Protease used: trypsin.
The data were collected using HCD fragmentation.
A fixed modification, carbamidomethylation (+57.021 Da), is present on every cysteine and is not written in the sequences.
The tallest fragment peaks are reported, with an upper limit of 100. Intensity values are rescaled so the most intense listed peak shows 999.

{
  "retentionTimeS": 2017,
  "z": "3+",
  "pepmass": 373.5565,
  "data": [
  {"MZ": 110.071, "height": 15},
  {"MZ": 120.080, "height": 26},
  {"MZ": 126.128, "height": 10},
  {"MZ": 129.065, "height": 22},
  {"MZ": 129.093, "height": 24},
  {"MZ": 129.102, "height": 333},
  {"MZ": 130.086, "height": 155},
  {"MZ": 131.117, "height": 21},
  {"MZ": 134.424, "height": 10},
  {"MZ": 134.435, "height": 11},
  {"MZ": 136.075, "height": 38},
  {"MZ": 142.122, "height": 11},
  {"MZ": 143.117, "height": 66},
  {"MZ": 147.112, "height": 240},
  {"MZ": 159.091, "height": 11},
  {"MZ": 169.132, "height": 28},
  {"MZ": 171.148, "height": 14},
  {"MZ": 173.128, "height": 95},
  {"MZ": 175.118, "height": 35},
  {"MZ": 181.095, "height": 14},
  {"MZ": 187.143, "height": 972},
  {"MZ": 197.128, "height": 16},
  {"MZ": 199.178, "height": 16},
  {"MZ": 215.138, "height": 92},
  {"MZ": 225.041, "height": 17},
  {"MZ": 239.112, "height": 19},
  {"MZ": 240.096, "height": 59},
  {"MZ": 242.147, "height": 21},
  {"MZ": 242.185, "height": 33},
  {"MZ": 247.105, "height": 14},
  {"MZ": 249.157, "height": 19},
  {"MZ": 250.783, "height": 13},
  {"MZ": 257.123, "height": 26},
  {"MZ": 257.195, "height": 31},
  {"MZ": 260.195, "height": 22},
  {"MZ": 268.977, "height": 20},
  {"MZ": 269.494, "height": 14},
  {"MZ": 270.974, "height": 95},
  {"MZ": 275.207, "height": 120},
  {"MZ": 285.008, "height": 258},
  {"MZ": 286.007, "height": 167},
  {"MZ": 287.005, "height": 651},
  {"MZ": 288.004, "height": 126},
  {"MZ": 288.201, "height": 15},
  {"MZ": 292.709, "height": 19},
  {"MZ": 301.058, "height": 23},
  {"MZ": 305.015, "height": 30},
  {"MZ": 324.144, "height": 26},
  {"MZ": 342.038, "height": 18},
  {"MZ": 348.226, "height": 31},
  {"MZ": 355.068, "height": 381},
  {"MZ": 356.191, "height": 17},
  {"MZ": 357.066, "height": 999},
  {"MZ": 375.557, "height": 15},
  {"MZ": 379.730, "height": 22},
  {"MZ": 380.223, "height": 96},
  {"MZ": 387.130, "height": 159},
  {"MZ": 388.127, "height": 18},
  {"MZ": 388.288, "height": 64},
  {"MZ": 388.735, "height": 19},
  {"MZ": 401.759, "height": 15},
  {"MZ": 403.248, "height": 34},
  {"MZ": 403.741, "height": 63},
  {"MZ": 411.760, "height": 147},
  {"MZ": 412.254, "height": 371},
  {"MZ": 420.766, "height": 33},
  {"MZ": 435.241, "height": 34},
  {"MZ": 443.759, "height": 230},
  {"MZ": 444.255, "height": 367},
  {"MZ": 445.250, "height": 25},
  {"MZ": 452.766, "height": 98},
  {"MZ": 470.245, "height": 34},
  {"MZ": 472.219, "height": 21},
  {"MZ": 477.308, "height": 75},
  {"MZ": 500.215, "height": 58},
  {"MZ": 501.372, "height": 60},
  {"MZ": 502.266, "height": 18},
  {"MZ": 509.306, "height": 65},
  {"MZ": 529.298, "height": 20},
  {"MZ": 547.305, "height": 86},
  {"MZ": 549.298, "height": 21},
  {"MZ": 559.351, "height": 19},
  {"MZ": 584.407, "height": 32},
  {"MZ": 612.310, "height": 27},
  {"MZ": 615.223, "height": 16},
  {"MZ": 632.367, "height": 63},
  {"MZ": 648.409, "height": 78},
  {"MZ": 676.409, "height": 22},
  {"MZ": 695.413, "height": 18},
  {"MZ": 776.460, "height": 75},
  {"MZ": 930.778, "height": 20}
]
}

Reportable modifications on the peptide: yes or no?
Yes: oxidation on M5.

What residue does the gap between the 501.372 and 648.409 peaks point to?
The gap equals 147.037 and corresponds to methionine (M) with oxidation, which has a residue mass of 147.035.

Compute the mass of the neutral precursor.
1117.648 Da, i.e. (m/z − 1.00728) × 3.

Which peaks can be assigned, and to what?
y1	147.112
y2	275.207
y3	388.288
y4	501.372
y5	648.409
y6	776.460
y6^2	388.735
y7^2	452.766
y8^2	509.306
b2	215.138
y1-18	129.102
y1-17	130.086
y2-18	257.195
y5-64	584.407
y6-17^2	380.223
y7-64^2	420.766
y7-17^2	444.255
y8-64^2	477.308
b2-18	197.128
a2	187.143
int(QM(+15.99)LL)	502.266

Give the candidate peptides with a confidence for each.
TLQQM(+15.99)LLKK, 99%

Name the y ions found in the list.
y1, y2, y3, y4, y5, y6, y7 and y8.